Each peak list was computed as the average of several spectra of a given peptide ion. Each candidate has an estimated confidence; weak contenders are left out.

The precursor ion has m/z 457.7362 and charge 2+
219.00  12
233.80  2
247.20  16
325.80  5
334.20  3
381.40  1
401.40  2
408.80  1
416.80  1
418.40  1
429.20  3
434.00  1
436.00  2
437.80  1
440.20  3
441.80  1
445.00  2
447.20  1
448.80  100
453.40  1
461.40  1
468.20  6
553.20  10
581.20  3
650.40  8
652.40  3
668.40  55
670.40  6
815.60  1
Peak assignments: y4 (468.20), y5 (581.20), y6 (668.40), b2 (247.20), b3 (334.20), y6-H2O (650.40), y6-H2O^2+ (325.80), b4-H2O (429.20), a2 (219.00), prec-H2O^2+ (448.80)
Rank 1: VFSLSM(ox)SK
Confidence: very strong
PTMs: oxidation on M6
Molecular formula: C40H67N9O13S
Calculated monoisotopic mass: 913.4579 Da
Matched intensity: 83%
Stretches of unproven order: V1-F2, S5-K8

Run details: Biological source: Danio rerio. Which fragmentation method? CID. Fragment tolerance: 0.5 m/z.